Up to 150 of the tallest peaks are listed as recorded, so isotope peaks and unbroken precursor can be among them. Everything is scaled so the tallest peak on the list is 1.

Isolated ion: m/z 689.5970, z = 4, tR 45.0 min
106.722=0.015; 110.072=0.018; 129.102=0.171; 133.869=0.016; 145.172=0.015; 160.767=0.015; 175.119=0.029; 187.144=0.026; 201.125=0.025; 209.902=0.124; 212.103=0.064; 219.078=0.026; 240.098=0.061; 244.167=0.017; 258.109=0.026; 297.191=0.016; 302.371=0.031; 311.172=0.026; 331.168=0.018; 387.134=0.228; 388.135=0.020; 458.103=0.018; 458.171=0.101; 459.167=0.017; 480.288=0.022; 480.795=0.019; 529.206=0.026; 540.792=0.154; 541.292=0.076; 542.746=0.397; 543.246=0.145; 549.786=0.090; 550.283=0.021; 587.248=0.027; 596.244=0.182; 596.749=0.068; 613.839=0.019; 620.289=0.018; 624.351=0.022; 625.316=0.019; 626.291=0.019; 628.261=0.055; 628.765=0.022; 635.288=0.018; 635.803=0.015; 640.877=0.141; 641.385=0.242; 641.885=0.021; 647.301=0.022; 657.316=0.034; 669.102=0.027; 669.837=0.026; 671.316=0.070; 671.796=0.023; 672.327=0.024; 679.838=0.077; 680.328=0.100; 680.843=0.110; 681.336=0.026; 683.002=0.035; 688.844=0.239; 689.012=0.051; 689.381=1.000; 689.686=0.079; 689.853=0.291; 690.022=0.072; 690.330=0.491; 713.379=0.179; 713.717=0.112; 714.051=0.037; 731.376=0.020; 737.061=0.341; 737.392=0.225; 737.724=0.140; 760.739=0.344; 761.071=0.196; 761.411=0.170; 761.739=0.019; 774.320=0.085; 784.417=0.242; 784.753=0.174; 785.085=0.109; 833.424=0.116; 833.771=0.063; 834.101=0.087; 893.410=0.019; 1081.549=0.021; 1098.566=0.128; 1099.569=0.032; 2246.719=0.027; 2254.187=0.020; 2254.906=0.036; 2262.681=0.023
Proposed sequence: EQM(ox)AAAAARPINASMKPGNVQQSVNR
Reliability: very likely
Formula: C112H191N39O38S2
Monoisotopic mass: 2754.3654 Da
Error: -2.3 ppm
Matched intensity: 37%
Protein: Serine/threonine-protein kinase LATS1 (LATS1, O95835)
Taxon: Homo sapiens
Precursor neutral mass: 2754.359 Da
Residues whose order the peaks leave open: E1-Q2, A7-M15, P17-V20, Q21-N25
Fragment ions: 175.119 y1, 731.376 y6, 1098.566 y10, 549.786 y10^2, 613.839 y11^2, 713.379 y20^3, 737.061 y21^3, 760.739 y22^3, 784.417 y23^3, 833.424 y24^3, 258.109 b2, 1081.549 y10-17, 240.098 b2-18, 387.134 b3-18, 458.171 b4-18, 529.206 b5-18, 219.078 M(ox)A internal, 388.135 b3-18 M+1, 550.283 y10^2 M+1, 713.717 y20^3 M+1, 714.051 y20^3 M+2, 737.392 y21^3 M+1, 737.724 y21^3 M+2, 761.071 y22^3 M+1, 761.411 y22^3 M+2, 761.739 y22^3 M+3, 784.753 y23^3 M+1, 785.085 y23^3 M+2, 1099.569 y10 M+1

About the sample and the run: Source organism: Homo sapiens. Sample details: material: cultured breast cancer cells. Digestion was done with trypsin. Peptides were fragmented with HCD.